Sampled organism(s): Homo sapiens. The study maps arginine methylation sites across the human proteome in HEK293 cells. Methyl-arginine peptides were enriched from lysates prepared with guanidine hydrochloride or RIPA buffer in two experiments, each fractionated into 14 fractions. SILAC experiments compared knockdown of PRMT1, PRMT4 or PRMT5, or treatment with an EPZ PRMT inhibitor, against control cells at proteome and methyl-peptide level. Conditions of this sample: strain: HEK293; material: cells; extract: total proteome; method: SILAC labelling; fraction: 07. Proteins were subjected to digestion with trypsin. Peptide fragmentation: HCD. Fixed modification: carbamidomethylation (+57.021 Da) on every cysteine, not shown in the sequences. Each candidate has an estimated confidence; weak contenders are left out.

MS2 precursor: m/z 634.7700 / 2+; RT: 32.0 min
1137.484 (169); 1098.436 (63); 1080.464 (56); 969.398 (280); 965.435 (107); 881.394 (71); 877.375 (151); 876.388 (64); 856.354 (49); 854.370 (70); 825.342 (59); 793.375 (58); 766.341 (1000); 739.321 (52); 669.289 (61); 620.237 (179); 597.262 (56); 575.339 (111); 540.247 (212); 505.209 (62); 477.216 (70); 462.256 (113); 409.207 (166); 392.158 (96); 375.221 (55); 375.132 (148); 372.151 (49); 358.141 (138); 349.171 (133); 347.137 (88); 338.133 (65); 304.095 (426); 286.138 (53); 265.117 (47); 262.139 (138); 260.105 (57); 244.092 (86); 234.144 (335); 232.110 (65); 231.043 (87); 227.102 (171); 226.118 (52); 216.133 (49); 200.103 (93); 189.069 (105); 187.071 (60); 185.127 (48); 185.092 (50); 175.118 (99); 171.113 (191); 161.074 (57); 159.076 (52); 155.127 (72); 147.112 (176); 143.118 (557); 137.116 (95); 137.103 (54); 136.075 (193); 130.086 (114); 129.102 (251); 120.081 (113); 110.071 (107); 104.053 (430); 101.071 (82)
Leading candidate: MGDAQPEMFDK
Probability correct: 90%
Molecular formula: C53H81N13O19S2; Share of listed intensity explained: 59%; From protein: tRNA (cytosine(34)-C(5))-methyltransferase, mitochondrial (NSUN3, Q9H649); Location: 197-207; Protein's organism: Homo sapiens; Precursor neutral mass: 1267.525 Da; Order not shown by the fragments: none
Annotation:
mz,ion
147.112,y1
262.139,y2
409.207,y3
540.247,y4
669.289,y5
766.341,y6
965.435,y8
1080.464,y9
1137.484,y10
189.069,b2
304.095,b3
375.132,b4
129.102,y1-H2O
130.086,y1-NH3
876.388,y7-H2O
877.375,y7-NH3
161.074,a2
347.137,a4
159.076,internal-DA-CO
187.071,internal-DA
200.103,internal-AQ
226.118,internal-QP
227.102,internal-PE
244.092,internal-GDA
358.141,internal-PEM
372.151,internal-GDAQ
505.209,internal-PEMF
620.237,internal-PEMFD
101.071,Q immonium
104.053,M immonium
120.081,F immonium